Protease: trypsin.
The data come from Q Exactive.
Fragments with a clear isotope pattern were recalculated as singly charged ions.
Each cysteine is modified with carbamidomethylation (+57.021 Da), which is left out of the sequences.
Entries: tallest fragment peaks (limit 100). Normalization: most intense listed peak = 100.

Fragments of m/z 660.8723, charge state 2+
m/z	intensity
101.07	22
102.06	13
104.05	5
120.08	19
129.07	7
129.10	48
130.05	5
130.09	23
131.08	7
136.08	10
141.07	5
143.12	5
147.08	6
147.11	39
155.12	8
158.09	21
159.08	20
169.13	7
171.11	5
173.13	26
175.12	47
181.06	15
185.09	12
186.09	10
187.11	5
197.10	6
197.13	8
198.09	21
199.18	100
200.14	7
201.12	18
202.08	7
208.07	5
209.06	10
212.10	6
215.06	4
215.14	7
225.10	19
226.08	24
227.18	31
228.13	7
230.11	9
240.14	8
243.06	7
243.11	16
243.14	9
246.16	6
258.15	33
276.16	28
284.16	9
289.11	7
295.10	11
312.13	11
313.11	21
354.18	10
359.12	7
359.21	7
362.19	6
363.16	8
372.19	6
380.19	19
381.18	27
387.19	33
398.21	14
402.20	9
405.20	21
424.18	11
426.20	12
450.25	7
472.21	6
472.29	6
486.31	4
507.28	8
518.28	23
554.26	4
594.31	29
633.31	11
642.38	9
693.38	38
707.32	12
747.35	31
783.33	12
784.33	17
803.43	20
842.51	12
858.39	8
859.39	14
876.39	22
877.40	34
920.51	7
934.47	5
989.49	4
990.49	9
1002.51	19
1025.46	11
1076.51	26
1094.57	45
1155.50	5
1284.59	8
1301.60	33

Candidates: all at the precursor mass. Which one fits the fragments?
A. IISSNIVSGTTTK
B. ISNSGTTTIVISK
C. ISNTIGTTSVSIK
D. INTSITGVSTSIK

Option A.

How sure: 99%
Peak identities:
y_1-H2O 129.10
y_1-NH3 130.09
y_1 147.11
a_2 199.18
b_2 227.18
internal-SSN 289.11
y_4 450.25
y_5 507.28
y_6 594.31
y_7 693.38
y_9 920.51
y_11 1094.57